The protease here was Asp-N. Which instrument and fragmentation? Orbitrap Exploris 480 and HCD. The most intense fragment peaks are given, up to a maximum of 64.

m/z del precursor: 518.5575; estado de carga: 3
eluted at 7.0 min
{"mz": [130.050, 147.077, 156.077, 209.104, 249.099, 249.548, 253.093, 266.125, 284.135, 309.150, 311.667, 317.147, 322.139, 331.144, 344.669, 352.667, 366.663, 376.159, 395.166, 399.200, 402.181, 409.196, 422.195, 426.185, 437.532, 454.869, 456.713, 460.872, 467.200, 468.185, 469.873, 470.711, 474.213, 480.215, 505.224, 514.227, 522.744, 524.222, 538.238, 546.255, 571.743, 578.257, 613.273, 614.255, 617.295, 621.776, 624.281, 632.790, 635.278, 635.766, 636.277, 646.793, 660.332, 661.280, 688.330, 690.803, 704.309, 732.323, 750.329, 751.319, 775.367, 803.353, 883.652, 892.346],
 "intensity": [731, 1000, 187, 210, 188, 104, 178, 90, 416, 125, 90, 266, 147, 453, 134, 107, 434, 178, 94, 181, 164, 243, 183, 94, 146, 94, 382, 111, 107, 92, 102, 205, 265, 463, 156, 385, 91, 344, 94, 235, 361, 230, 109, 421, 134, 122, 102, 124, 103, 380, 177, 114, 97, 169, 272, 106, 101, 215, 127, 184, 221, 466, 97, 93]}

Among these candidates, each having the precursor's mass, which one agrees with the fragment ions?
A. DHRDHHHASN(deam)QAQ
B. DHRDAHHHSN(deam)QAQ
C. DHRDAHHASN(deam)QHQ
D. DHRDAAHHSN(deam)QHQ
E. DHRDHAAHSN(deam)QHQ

Candidate E, DHRDHAAHSN(deam)QHQ. Matched b and y ions per candidate: 7 for A, 8 for B, 14 for C, 16 for D and 19 for E.

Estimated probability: 95%
Peak assignments: 147.077 (y1) | 284.135 (y2) | 614.255 (y5) | 751.319 (y6) | 376.159 (y6++) | 480.215 (y12+++) | 253.093 (b2) | 409.196 (b3) | 524.222 (b4) | 661.280 (b5) | 331.144 (b5++) | 732.323 (b6) | 366.663 (b6++) | 803.353 (b7) | 402.181 (b7++) | 470.711 (b8++) | 514.227 (b9++) | 571.743 (b10++) | 635.766 (b11++) | 704.309 (b12++) | 130.050 (y1-NH3) | 266.125 (y2-H2O) | 395.166 (y3-NH3) | 322.139 (b5-H2O++) | 505.224 (b9-H2O++) | 209.104 (internal-HA) | 468.185 (internal-HSN(deam)Q) | 546.255 (internal-HRDH)